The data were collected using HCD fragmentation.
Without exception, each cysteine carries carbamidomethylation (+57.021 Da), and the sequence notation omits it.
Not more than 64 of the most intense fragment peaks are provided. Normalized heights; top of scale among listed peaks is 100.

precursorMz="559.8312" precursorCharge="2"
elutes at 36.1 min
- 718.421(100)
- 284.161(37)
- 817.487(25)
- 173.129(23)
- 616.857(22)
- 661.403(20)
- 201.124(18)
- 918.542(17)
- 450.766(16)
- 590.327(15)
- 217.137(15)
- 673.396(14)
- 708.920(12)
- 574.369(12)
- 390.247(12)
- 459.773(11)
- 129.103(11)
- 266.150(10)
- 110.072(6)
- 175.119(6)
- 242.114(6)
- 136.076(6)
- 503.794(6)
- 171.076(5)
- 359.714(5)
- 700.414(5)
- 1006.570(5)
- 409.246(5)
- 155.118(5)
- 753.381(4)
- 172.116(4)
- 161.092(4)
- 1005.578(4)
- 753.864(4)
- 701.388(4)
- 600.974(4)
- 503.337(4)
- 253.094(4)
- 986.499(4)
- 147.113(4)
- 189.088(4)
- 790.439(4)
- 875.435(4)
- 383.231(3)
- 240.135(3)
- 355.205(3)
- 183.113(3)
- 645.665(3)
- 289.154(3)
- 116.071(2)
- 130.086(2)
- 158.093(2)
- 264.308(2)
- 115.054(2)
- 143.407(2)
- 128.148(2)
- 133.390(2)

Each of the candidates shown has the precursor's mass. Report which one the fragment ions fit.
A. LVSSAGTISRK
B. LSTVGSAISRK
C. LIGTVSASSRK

Option B.

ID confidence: 99%
Explained peaks: y7 at 718.421 | b3-H2O at 284.161 | y8 at 817.487 | a2 at 173.129 | y6 at 661.403 | b2 at 201.124 | y9 at 918.542 | y9-H2O(2+) at 450.766 | y5 at 574.369 | y3 at 390.247 | y9(2+) at 459.773 | y1-H2O at 129.103 | internal ST-H2O at 171.076 | y7(2+) at 359.714 | y7-H2O at 700.414 | y8(2+) at 409.246 | internal ST-CO at 161.092 | y10 at 1005.578 | y7-NH3 at 701.388 | y4 at 503.337 | y1 at 147.113 | internal ST at 189.088 | b4-H2O at 383.231 | b2-H2O at 183.113 | y1-NH3 at 130.086